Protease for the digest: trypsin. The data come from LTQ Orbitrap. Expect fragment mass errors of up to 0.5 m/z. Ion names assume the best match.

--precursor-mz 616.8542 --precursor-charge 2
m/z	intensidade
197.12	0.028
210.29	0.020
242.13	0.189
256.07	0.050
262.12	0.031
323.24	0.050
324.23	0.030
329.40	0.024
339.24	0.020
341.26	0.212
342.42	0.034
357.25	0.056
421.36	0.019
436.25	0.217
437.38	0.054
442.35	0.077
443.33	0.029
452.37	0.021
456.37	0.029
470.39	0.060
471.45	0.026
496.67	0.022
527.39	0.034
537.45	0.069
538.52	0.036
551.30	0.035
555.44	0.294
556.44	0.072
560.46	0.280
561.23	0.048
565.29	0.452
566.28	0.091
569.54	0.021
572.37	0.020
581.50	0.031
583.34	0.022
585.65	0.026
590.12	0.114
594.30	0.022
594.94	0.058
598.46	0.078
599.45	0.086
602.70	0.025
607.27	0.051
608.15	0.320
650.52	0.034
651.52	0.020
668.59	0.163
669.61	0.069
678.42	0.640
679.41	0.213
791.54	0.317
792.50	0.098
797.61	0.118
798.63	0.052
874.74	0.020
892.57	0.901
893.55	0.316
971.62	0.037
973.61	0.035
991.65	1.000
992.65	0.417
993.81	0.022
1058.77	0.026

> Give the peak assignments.
mz,ion
262.12,y2
436.25,y3
565.29,y4
678.42,y5
791.54,y6
892.57,y7
991.65,y8
560.46,y9++
242.13,b2
341.26,b3
442.35,b4
555.44,b5
668.59,b6
797.61,b7
971.62,b8
1058.77,b9
973.61,y8-H2O
323.24,b3-H2O
537.45,b5-H2O
650.52,b6-H2O
608.15,p-H2O++
437.38,y3 13C
443.33,b4 13C
556.44,b5 13C
566.28,y4 13C
669.61,b6 13C
679.41,y5 13C
792.50,y6 13C
798.63,b7 13C
893.55,y7 13C
992.65,y8 13C

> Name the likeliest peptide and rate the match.
LKVTLLEC(pam)SR (0.90)